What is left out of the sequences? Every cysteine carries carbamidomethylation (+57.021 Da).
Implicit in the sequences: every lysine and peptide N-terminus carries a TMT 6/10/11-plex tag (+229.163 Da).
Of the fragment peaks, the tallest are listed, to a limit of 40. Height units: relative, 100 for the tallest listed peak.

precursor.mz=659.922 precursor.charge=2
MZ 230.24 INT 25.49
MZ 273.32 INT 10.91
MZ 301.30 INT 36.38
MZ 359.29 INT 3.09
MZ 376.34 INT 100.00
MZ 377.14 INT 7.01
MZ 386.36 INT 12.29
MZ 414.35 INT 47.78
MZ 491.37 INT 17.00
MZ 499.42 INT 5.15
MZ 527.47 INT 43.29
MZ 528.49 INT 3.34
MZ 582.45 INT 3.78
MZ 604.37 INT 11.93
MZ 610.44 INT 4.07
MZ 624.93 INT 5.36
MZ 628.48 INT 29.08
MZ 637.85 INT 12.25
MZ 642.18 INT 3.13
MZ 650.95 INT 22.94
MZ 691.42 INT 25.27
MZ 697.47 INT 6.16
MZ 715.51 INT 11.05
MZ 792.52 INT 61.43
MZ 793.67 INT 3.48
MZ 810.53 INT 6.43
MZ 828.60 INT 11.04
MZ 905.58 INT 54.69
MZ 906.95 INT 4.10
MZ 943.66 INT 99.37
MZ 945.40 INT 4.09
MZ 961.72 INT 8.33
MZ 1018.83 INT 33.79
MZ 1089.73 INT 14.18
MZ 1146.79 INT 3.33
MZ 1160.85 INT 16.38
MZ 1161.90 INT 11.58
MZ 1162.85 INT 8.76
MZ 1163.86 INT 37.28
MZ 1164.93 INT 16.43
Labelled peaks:
m/z 376.34: y1
m/z 943.66: b7
m/z 792.52: y5
m/z 905.58: y6
m/z 414.35: b2
m/z 527.47: b3
m/z 301.30: b1
m/z 1018.83: y7
m/z 628.48: b4
m/z 691.42: y4
m/z 650.95: p-H2O 2+
m/z 491.37: y2
m/z 386.36: a2
m/z 604.37: y3
m/z 715.51: b5
m/z 828.60: b6
m/z 273.32: a1
m/z 810.53: b6-H2O
m/z 697.47: b5-H2O
m/z 499.42: a3
m/z 610.44: b4-H2O
m/z 793.67: y5 M+1
m/z 528.49: b3 M+1
m/z 359.29: y1-NH3
Match: AIITSLDK
Estimated confidence: 99%
Other contenders: none
PTMs: only the fixed ones; Elemental formula: C54[13C]8H109N11[15N]2O17; Calculated mass: 1317.8273 Da; Protein: Carbamate kinase (PAPYR_6208, A0ABQ8UFR7); Position in protein: 297-304; Neutral mass: 1317.829 Da; Order taken from the database: none

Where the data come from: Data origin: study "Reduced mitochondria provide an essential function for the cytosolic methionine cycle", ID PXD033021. The sample was taken from Paratrimastix pyriformis. Sample conditions: material: cells; tmt channels: differential centrifugation subcellular fractions (LOPIT). The sample was digested using trypsin. Fragment spectra were generated by CID and measured on Orbitrap Fusion. Expect fragment mass errors of up to 0.5 m/z.